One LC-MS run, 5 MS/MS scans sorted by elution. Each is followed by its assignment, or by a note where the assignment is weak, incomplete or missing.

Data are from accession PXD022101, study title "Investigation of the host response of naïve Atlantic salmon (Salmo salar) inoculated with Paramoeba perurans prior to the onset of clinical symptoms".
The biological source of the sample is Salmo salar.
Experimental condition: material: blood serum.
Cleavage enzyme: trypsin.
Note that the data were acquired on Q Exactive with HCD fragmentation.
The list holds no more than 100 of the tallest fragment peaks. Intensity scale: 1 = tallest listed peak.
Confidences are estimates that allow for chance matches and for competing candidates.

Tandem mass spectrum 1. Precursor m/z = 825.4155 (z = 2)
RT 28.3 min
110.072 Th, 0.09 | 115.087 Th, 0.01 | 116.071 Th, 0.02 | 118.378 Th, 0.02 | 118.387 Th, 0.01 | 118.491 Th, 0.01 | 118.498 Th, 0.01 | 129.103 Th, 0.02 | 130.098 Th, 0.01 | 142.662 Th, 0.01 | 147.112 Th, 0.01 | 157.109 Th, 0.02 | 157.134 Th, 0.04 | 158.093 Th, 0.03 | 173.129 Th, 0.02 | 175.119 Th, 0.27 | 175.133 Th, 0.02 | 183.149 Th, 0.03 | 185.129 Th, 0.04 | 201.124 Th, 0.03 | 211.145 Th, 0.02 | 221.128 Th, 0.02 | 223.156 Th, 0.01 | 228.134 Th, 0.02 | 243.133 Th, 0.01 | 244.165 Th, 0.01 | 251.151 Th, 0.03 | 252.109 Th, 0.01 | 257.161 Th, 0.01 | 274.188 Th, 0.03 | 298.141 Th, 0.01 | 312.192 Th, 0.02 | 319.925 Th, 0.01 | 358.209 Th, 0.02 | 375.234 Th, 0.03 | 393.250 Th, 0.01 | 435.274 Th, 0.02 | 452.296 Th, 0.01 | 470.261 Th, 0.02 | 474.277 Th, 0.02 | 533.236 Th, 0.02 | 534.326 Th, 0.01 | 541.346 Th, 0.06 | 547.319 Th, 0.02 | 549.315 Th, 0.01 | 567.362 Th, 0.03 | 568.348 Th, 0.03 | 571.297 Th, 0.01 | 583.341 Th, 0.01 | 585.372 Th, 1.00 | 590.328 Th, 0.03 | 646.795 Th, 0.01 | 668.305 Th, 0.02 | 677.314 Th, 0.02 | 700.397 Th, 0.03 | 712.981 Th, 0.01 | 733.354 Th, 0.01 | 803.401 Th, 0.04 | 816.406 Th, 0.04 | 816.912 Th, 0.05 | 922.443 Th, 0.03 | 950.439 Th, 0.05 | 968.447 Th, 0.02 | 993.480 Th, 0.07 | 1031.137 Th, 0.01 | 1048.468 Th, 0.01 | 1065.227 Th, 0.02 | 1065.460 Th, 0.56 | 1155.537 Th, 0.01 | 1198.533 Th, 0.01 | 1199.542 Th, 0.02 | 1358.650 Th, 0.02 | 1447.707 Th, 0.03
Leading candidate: AILHNYSEDPITVR, carrying a sodium ion in place of a proton (+21.982 Da) at an undetermined site, high
Assigned peaks: 110.072 is H immonium | 157.109 is y_1-H2O+ | 157.134 is a_2+ | 158.093 is y_1-NH3+ | 173.129 is internal TV-CO | 175.119 is y_1+ | 183.149 is internal PI-CO | 185.129 is b_2+ | 201.124 is internal TV | 211.145 is internal PI | 223.156 is internal LH-CO | 251.151 is internal LH | 252.109 is internal HN | 257.161 is y_2-NH3+ | 274.188 is y_2+ | 312.192 is internal PIT | 358.209 is y_3-NH3+ | 375.234 is y_3+ | 435.274 is b_4+ | 533.236 is b_9++ | 549.315 is b_5+ | 567.362 is y_5-H2O+ | 568.348 is y_5-NH3+ | 585.372 is y_5+ | 668.305 is y_11-NH3++ | 700.397 is y_6+ | 733.354 is y_12++ | 816.406 is precursor-H2O++ | 816.912 is precursor-NH3++ | 922.443 is a_8+ | 950.439 is b_8+ | 1065.460 is b_9+ | 1198.533 is y_10-NH3+ | 1199.542 is y_10-NH3+ M+1 | 1358.650 is b_12-H2O+ | 1447.707 is y_12-H2O+

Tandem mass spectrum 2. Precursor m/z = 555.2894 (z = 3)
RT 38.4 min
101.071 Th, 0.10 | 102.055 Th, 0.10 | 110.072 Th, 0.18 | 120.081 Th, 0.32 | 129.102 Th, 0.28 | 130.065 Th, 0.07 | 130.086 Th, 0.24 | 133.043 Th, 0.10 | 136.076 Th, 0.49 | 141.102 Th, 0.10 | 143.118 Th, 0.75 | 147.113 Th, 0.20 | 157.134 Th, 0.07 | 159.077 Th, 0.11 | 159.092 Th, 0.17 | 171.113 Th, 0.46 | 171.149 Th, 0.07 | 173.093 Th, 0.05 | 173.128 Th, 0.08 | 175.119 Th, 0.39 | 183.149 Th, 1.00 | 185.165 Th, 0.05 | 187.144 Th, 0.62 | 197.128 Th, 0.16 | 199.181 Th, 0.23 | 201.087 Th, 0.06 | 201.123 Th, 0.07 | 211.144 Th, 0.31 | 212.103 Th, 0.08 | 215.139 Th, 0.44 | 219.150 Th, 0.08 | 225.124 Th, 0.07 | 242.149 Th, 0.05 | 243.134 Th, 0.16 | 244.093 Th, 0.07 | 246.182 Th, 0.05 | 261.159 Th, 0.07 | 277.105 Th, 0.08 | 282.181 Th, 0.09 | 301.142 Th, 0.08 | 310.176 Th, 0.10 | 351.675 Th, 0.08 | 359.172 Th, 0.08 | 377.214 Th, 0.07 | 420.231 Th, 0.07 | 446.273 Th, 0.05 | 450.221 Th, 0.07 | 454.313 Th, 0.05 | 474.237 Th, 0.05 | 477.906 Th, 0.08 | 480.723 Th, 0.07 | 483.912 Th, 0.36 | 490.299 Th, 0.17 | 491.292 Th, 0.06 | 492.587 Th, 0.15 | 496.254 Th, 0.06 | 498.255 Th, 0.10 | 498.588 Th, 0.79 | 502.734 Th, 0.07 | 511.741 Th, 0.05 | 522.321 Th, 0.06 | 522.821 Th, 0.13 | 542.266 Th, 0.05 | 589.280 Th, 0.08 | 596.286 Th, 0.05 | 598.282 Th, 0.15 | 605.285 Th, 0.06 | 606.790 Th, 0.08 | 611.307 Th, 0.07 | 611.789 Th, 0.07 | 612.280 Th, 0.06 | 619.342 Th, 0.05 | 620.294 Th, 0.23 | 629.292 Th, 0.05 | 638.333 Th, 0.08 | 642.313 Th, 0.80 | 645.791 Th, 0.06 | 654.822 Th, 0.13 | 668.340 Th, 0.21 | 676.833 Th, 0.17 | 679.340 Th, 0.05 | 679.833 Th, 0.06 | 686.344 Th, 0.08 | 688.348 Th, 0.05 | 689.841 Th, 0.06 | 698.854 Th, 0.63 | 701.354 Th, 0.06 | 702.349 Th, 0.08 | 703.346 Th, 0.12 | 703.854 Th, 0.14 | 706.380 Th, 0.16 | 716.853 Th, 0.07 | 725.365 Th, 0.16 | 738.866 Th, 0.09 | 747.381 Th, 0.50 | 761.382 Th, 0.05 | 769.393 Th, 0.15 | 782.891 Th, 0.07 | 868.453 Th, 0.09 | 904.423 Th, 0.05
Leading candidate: VAPLAENLQSELTTR with a sodium ion in place of a proton (+21.982 Da); the site is not settled, high
Assigned peaks: 101.071 is Q immonium | 102.055 is E immonium | 143.118 is a_2+ | 171.113 is b_2+ | 175.119 is y_1+ | 282.181 is internal APL | 310.176 is y_5++ | 377.214 is y_3+ | 490.299 is y_4+ | 498.588 is y_13+++ | 598.282 is y_10-NH3++ | 606.790 is y_10++ | 619.342 is y_5+ | 642.313 is y_11++ | 689.841 is y_12-H2O++ | 698.854 is y_12++ | 706.380 is y_6+ | 738.866 is y_13-NH3++ | 747.381 is y_13++ | 782.891 is y_14++

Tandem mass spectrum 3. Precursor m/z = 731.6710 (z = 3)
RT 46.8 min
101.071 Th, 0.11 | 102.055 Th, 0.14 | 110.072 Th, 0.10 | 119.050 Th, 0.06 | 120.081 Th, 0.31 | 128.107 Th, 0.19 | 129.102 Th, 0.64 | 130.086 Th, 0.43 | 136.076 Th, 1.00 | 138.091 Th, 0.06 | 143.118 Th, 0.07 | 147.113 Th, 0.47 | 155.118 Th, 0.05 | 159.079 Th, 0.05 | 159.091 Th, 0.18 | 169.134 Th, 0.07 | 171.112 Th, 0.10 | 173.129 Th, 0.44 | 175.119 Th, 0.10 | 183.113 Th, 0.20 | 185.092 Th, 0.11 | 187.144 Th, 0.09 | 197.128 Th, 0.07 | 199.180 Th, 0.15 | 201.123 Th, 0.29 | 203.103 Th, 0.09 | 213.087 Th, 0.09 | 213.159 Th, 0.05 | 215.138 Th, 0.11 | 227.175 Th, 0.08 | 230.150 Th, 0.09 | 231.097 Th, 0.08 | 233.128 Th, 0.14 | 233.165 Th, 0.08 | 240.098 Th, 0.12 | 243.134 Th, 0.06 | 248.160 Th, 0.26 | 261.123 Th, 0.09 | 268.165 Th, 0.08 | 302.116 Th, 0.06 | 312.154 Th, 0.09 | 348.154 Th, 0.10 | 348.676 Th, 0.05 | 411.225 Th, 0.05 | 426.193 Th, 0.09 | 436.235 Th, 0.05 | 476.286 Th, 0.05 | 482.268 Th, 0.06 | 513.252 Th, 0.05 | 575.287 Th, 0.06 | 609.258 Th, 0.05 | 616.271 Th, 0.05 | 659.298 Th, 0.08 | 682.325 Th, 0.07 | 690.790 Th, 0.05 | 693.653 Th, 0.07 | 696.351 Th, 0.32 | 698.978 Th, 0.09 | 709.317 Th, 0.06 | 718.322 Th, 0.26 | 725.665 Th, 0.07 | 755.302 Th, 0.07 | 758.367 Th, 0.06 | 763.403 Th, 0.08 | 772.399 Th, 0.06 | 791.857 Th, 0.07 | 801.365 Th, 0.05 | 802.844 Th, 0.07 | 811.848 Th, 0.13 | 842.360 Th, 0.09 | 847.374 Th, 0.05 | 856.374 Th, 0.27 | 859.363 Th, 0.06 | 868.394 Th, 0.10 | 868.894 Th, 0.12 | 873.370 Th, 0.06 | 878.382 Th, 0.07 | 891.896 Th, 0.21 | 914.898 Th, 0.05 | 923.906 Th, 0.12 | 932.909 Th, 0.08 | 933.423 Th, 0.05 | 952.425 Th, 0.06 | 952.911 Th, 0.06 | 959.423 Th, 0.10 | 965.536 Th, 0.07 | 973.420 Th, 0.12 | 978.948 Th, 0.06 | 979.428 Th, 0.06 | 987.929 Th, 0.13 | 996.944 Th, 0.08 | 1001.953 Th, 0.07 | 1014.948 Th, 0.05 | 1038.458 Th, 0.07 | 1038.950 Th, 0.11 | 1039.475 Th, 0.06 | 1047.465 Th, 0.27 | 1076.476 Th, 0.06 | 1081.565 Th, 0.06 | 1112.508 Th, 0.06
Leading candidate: VTEQLIEAINNGDFEAYTK + a calcium ion in place of two protons (+37.947 Da) (site open), high
Assigned peaks: 101.071 is Q immonium | 102.055 is E immonium | 120.081 is F immonium | 129.102 is y_1-H2O+ | 130.086 is y_1-NH3+ | 136.076 is Y immonium | 147.113 is y_1+ | 173.129 is a_2+ | 183.113 is b_2-H2O+ | 199.180 is internal LI-CO | 201.123 is b_2+ | 203.103 is internal TE-CO | 213.087 is internal TE-H2O | 227.175 is internal LI | 230.150 is y_2-H2O+ | 231.097 is internal TE | 248.160 is y_2+ | 312.154 is b_3-H2O+ | 348.154 is internal FEA | 411.225 is y_3+ | 482.268 is y_4+ | 725.665 is precursor-H2O+++ | 755.302 is y_13++ | 758.367 is y_6+ | 802.844 is y_14-H2O++ | 811.848 is y_14++ | 856.374 is y_7-NH3+ | 868.394 is y_15++ | 868.894 is y_15++ M+1 | 923.906 is y_16-NH3++ | 987.929 is y_17-H2O++ | 996.944 is y_17++ | 1038.458 is y_18-H2O++ | 1038.950 is y_18-NH3++ | 1047.465 is y_18++

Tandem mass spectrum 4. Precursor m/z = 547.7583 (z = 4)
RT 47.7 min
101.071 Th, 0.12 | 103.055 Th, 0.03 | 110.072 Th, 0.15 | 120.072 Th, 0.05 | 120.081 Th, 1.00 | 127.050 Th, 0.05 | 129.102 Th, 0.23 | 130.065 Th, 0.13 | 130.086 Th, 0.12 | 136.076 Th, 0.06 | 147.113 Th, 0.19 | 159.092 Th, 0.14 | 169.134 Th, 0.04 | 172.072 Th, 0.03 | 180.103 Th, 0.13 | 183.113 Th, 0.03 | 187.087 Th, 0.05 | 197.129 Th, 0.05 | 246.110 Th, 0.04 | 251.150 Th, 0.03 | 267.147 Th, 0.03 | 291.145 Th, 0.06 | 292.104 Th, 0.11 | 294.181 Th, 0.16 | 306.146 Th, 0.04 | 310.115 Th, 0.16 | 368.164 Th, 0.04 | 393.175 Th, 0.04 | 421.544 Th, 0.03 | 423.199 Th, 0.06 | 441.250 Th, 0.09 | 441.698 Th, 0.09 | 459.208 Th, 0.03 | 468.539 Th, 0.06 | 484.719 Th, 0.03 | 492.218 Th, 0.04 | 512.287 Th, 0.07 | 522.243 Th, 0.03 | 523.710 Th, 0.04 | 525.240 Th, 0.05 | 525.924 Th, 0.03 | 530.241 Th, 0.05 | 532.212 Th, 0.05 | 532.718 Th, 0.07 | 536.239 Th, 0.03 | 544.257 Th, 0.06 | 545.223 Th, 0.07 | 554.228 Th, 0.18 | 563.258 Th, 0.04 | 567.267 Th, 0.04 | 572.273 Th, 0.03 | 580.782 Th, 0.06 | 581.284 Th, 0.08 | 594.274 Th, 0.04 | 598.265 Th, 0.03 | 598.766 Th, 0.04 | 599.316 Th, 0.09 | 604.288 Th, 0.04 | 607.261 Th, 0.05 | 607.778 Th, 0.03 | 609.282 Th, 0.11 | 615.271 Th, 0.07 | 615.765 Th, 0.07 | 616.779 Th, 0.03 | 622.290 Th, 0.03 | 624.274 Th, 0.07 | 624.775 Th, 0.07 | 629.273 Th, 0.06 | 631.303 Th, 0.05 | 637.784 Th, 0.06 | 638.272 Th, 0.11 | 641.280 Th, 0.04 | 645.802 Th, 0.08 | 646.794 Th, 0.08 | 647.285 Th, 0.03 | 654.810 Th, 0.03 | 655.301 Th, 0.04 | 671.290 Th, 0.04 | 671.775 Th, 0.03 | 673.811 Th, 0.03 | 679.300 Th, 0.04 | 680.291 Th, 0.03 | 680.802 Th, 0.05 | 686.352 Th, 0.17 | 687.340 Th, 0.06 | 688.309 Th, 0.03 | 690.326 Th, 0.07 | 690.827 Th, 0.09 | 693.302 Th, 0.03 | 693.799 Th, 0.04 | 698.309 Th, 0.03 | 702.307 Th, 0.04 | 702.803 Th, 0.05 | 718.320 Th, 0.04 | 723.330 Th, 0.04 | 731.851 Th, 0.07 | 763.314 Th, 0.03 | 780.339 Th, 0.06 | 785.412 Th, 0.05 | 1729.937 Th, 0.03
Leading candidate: unidentified

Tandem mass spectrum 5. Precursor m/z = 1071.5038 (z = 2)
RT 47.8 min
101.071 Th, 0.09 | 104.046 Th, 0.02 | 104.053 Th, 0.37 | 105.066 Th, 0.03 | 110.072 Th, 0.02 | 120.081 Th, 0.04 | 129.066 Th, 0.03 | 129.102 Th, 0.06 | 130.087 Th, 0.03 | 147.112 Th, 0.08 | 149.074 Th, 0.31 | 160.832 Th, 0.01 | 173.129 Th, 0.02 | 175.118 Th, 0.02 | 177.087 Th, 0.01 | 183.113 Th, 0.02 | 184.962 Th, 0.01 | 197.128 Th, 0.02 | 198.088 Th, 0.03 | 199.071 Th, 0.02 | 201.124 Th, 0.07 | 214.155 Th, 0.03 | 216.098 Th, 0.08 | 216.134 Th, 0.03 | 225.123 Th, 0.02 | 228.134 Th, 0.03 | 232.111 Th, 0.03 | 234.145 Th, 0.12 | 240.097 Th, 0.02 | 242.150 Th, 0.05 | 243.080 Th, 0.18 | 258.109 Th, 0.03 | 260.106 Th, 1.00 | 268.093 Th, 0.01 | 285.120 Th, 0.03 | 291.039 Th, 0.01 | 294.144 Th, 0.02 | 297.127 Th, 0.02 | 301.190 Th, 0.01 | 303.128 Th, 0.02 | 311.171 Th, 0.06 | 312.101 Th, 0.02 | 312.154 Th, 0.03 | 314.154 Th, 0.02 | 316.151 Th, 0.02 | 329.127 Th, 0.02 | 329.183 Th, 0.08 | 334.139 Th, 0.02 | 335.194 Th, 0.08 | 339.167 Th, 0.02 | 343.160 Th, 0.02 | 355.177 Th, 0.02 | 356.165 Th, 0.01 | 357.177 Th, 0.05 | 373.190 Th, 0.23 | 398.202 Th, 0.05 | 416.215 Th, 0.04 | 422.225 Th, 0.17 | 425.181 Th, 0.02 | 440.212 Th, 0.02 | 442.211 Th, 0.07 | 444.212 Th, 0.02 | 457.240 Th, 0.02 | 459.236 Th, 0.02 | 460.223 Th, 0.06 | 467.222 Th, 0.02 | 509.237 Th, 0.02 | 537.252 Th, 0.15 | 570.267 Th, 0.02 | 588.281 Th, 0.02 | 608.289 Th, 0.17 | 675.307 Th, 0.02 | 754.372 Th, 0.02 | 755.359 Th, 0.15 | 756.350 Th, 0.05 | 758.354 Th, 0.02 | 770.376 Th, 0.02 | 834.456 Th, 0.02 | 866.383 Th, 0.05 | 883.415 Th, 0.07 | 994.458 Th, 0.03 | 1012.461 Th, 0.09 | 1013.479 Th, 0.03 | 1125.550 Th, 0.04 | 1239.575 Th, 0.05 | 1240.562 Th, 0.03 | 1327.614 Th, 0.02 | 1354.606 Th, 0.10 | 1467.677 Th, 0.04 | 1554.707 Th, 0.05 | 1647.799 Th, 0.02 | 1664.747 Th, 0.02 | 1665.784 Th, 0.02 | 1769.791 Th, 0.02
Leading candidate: MQLSQSLDNLQ[Deamidated]QFADSTSK, high; MQLSQSLDNLQQ[Deamidated]FADSTSK, very low
Bond coverage: 17 of 18
Assigned peaks, assuming the first: 101.071 is Q immonium | 104.053 is M immonium | 120.081 is F immonium | 129.102 is y_1-H2O+ | 130.087 is y_1-NH3+ | 147.112 is y_1+ | 173.129 is internal LS-CO | 183.113 is internal LS-H2O | 198.088 is internal SQ-H2O | 201.124 is internal LS | 214.155 is internal QL-CO | 216.098 is internal SQ | 216.134 is y_2-H2O+ | 228.134 is internal NL | 232.111 is a_2+ | 234.145 is y_2+ | 242.150 is internal QL | 243.080 is b_2-NH3+ | 258.109 is internal Q[Deamidated]Q | 260.106 is b_2+ | 285.120 is internal SQS-H2O | 303.128 is internal SQS | 311.171 is internal QLS-H2O | 316.151 is internal SLD | 329.183 is internal QLS | 334.139 is internal FAD | 335.194 is y_3+ | 343.160 is internal LDN | 355.177 is b_3-H2O+ | 356.165 is b_3-NH3+ | 357.177 is internal NLQ[Deamidated] | 373.190 is b_3+ | 416.215 is internal LSQS | 422.225 is y_4+ | 442.211 is b_4-H2O+ | 444.212 is internal QSLD | 457.240 is internal QLSQ | 460.223 is b_4+ | 537.252 is y_5+ | 570.267 is b_5-H2O+ | 588.281 is b_5+ | 608.289 is y_6+ | 675.307 is b_6+ | 755.359 is y_7+ | 770.376 is b_7-H2O+ | 866.383 is y_8-NH3+ | 883.415 is y_8+ | 994.458 is y_9-H2O+ | 1012.461 is y_9+ | 1125.550 is y_10+ | 1239.575 is y_11+ | 1354.606 is y_12+ | 1467.677 is y_13+ | 1554.707 is y_14+ | 1664.747 is y_15-H2O+ | 1665.784 is y_15-NH3+ | 1769.791 is y_16+